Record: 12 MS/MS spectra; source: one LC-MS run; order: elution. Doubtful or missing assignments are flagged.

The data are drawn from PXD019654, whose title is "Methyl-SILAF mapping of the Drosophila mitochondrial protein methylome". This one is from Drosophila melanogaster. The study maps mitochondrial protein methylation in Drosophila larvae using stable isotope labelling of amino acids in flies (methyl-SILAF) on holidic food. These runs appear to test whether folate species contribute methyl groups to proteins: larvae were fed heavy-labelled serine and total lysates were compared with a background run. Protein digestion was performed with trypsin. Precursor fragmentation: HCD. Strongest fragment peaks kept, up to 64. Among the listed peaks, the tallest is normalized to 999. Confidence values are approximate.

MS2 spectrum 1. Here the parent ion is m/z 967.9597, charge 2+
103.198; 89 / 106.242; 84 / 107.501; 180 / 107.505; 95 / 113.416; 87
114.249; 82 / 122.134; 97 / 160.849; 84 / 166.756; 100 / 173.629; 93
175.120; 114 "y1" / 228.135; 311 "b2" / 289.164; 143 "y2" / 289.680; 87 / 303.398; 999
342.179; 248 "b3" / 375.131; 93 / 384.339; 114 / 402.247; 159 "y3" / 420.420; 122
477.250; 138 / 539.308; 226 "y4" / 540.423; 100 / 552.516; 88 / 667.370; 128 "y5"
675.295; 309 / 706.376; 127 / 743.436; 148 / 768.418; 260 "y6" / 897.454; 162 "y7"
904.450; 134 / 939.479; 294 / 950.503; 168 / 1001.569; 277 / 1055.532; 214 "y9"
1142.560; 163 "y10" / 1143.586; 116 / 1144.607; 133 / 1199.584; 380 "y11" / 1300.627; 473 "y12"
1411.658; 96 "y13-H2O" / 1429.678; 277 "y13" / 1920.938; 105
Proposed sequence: LNNYETGSSAETQHLNR picked at isotope +1
Match probability: 99%
Order not shown by the fragments: L1-N2, S9-A10

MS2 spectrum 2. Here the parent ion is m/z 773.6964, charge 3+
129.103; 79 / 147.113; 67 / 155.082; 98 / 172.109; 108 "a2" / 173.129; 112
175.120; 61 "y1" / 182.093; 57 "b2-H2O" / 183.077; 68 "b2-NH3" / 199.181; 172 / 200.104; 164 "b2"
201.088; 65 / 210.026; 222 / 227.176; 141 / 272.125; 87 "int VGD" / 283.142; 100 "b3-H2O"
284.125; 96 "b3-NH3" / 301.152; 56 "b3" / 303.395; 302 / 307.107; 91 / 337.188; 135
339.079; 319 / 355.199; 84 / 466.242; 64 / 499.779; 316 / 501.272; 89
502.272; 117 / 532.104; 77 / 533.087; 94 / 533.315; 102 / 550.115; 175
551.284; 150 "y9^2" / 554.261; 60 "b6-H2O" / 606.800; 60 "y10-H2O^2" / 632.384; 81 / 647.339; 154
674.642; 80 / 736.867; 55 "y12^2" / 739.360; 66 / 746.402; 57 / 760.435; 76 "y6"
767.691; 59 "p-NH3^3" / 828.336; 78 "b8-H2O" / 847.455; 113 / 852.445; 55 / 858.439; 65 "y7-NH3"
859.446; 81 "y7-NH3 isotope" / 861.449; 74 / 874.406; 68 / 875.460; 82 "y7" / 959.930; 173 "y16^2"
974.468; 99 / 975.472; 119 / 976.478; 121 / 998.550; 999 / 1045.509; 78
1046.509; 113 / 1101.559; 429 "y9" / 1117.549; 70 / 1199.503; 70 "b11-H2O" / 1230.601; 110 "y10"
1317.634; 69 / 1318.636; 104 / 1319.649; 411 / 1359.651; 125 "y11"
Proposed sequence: QATVGDC(cam)NIEEPEDEEKKAR picked at isotope +1
Match probability: 99%
Order not shown by the fragments: Q1-A2, G5-N8, P12-E13, E15-A19

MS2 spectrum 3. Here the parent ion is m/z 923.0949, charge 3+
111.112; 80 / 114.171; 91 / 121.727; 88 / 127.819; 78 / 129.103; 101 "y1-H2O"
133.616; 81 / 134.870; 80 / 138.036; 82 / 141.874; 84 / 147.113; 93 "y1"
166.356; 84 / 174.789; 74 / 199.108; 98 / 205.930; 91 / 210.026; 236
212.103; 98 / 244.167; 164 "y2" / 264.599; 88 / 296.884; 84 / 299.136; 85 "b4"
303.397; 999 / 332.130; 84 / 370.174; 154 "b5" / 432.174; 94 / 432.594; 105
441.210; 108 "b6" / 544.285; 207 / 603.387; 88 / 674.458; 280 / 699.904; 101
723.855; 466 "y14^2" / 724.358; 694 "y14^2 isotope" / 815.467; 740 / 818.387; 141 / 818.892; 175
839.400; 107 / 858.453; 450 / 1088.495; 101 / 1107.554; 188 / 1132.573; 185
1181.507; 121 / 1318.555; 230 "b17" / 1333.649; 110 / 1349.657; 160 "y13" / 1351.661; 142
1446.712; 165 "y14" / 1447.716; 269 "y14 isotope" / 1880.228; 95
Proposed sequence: SPGGAAGSGASSTSGADPPGGGSDKFLSC(cam)PK picked at isotope +3
Match probability: 60%

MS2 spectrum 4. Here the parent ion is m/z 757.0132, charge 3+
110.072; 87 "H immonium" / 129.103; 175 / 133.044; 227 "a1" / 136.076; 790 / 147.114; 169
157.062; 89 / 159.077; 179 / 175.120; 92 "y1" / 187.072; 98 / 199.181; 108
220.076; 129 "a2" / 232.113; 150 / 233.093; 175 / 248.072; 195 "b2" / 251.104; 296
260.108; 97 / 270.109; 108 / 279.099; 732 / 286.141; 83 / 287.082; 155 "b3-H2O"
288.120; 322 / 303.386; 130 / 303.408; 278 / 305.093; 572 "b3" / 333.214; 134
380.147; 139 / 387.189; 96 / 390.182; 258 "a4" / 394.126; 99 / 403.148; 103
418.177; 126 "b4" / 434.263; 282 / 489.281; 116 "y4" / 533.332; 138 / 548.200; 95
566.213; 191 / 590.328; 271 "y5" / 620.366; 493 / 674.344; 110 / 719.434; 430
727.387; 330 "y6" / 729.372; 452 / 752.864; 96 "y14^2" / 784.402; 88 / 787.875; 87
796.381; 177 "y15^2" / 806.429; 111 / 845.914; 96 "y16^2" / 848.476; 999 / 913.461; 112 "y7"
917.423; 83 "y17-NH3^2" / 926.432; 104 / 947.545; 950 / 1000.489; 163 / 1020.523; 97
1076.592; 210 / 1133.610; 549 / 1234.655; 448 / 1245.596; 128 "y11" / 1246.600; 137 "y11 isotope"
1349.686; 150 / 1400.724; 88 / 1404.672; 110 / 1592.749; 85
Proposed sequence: C(cam)SGLC(cam)VSTGTGSTSWHTSINR picked at isotope +1
Match probability: 99%
Order not shown by the fragments: C1-S2, T8-T10, G11-S14, S18-N20

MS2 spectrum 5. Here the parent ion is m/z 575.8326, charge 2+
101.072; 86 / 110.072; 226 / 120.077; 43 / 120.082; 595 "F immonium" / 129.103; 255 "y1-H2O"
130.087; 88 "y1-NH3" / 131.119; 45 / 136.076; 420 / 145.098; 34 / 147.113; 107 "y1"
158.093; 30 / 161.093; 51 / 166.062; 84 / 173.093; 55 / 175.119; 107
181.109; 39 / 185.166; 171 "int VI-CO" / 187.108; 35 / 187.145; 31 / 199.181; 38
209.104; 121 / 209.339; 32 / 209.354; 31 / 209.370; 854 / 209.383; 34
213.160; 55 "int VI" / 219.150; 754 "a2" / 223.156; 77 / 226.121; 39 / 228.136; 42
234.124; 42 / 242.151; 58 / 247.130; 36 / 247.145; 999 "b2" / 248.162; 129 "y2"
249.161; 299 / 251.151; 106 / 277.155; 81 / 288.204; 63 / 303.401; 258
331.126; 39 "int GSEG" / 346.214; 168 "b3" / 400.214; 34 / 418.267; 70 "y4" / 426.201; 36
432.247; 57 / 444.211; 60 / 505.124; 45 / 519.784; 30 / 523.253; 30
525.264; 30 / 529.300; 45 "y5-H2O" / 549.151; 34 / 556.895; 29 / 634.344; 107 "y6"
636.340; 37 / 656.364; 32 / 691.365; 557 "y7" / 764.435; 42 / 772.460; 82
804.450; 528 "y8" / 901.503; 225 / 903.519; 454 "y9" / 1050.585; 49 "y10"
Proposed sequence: VFVIGSEGITK picked at isotope +1
Match probability: 99%
Order not shown by the fragments: S6-E7, G8-I9

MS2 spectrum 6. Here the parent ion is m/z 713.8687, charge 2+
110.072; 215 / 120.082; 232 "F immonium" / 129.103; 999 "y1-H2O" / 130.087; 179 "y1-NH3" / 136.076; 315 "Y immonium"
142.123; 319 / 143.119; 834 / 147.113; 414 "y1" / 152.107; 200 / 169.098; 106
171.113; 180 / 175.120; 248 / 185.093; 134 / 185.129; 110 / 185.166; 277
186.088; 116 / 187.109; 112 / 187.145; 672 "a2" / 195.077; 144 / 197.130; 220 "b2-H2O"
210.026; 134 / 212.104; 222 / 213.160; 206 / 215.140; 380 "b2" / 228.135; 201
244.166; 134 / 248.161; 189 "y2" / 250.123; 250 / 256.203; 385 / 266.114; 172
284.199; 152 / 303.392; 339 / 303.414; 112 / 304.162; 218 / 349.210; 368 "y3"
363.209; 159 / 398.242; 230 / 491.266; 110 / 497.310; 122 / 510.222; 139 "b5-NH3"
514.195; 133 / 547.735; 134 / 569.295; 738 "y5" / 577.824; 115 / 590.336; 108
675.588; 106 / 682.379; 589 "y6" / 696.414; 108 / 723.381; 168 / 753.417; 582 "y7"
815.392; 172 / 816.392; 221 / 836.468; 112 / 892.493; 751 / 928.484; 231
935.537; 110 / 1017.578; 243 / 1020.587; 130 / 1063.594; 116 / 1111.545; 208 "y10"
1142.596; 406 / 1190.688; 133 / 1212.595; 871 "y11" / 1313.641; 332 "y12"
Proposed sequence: LTTN(-nh3)NFALGYTTK
Match probability: 35%
Close rivals: LTTNN(-nh3)FALGYTTK, probability 35%

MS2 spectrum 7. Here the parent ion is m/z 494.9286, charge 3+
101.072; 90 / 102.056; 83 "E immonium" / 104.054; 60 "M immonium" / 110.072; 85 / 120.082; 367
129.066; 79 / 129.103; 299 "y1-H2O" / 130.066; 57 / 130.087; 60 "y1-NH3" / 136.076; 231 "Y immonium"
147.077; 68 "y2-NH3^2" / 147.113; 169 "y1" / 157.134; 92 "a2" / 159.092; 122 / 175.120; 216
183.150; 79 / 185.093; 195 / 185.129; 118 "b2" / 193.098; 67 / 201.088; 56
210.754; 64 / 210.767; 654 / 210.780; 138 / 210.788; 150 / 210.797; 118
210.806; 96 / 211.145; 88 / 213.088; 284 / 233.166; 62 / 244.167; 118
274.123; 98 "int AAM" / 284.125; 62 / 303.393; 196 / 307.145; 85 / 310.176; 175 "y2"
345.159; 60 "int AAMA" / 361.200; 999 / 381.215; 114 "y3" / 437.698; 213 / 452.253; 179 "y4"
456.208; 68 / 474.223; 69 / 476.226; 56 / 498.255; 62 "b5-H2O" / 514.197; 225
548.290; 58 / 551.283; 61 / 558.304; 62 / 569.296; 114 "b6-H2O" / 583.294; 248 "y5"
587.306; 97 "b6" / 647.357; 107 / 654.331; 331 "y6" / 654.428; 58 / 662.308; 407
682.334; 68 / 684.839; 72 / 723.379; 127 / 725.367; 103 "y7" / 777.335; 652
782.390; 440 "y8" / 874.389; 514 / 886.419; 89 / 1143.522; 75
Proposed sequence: IAETTALGAAMAAYK picked at isotope +1
Match probability: 99%
Order not shown by the fragments: I1-A2, E3-A6

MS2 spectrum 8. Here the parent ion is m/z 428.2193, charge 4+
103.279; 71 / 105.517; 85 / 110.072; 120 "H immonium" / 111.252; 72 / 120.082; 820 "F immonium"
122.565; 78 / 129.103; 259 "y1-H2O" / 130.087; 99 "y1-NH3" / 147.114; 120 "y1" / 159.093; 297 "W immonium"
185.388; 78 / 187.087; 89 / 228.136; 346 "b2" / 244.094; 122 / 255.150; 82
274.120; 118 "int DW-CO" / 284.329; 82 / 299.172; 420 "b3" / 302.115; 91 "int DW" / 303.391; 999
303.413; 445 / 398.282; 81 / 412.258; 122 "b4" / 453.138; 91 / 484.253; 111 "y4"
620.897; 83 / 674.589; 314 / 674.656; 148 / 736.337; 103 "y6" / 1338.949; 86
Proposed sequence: VQALFDWLDHAEHK picked at isotope +1
Match probability: 90%
Order not shown by the fragments: V1-Q2, F5-L8, D9-H10, A11-H13

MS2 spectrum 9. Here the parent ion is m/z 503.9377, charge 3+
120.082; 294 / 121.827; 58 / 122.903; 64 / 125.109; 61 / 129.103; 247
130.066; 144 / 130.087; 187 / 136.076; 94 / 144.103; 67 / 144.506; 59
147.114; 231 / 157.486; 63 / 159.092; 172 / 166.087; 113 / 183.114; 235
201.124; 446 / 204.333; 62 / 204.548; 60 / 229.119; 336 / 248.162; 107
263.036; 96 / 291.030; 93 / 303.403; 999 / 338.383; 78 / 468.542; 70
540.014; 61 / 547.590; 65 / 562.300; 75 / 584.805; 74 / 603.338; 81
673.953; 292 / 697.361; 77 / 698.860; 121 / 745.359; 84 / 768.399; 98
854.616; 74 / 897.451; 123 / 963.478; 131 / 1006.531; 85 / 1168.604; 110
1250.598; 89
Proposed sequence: unassigned

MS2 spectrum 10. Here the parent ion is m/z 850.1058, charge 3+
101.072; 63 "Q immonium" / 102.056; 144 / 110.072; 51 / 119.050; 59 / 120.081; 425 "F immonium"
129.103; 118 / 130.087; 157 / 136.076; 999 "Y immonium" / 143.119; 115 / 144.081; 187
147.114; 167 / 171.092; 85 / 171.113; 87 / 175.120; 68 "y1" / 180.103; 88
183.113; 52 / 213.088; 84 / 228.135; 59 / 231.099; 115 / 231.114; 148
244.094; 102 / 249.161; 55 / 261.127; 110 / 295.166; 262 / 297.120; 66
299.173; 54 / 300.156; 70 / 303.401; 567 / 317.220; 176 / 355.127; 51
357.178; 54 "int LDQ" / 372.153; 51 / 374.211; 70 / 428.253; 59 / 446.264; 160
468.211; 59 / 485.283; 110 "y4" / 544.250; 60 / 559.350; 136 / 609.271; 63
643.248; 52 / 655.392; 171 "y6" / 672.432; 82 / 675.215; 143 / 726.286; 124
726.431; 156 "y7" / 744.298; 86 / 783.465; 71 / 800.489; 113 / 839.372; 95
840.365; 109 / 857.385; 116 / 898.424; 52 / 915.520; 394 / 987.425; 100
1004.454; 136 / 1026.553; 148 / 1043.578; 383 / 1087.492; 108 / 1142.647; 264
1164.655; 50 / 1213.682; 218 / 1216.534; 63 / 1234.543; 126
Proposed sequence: ASLDQLYFM(ox)SSFVTTLAGIPNVR picked at isotope +2
Match probability: 20%
Close rivals: ASLDQ(deam)LYFM(ox)SSFVTTLAGIPNVR picked at isotope +1, probability 15%

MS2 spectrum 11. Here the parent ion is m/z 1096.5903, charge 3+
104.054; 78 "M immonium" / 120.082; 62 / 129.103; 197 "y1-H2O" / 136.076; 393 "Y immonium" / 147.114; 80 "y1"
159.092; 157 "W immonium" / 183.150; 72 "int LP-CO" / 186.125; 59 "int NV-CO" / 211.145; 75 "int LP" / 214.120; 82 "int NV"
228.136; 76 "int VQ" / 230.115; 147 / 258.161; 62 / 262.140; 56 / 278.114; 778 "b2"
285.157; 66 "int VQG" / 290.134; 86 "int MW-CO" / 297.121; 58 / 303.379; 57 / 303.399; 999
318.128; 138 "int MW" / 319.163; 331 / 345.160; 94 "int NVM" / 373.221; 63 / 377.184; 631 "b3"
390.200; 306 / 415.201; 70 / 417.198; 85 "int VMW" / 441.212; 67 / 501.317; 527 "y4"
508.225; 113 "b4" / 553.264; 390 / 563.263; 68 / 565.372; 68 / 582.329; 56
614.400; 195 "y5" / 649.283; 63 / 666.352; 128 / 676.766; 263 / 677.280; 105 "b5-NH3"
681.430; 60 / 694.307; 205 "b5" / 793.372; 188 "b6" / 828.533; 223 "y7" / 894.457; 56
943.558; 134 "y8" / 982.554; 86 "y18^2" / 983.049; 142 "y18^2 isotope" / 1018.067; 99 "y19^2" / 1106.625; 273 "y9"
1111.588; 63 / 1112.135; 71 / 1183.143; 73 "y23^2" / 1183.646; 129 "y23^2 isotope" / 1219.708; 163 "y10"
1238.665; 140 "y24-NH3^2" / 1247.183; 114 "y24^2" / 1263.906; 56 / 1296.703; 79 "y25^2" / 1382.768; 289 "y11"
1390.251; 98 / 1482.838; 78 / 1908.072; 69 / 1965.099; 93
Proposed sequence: YNVMWVQGSSVAGPTGGLVYIYDTILPTRK picked at isotope +2
Match probability: 90%
Order not shown by the fragments: Y1-N2, G8-V11, G13-V19, T24-I25, P27-R29

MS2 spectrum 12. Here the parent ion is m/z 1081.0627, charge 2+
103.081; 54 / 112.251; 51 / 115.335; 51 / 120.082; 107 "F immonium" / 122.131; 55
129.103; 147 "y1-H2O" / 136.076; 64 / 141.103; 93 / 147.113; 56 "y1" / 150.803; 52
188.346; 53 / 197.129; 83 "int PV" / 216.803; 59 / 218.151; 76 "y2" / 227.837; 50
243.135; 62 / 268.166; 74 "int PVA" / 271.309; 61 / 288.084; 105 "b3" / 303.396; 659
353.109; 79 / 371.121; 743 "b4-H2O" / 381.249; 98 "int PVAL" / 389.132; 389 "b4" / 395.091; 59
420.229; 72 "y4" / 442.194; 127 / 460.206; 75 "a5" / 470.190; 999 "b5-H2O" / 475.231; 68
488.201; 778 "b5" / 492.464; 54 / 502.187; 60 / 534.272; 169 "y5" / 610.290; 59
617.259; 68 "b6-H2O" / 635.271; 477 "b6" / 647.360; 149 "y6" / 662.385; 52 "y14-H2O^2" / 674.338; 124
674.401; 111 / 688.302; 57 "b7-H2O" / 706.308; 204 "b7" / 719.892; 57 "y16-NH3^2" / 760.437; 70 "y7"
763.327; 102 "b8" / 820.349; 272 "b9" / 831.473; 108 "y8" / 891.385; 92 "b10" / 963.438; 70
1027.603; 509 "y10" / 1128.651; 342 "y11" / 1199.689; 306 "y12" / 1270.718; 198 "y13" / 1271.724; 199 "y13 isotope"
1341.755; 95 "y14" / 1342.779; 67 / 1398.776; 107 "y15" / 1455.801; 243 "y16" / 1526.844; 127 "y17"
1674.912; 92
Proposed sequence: (fo)-SGDTVFAGGAAATPVALLNAMAK
Match probability: 90%
Order not shown by the fragments: S1-D3, P14-V15, A20-M21